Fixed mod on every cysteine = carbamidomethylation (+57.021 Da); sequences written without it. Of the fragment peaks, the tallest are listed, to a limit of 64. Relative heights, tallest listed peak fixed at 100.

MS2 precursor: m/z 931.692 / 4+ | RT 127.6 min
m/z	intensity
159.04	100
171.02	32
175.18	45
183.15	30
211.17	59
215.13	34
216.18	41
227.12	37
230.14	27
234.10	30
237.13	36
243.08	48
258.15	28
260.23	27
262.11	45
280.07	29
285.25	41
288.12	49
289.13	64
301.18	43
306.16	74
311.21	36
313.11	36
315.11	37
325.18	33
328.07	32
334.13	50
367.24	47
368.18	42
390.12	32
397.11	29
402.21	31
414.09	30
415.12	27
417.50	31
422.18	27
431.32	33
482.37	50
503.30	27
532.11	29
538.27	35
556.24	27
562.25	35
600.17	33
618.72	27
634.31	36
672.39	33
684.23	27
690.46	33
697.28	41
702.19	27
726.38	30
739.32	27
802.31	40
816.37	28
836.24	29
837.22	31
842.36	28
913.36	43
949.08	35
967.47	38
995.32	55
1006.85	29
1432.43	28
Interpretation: none found
Precursor neutral mass: 3722.739 Da

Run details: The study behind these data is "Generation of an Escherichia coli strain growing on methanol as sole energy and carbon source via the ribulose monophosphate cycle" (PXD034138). Sample species: Escherichia coli. Recorded for this sample: material: cells. Enzyme: trypsin. Acquisition was done on Orbitrap Fusion Lumos. Fragment tolerance: 0.5 m/z.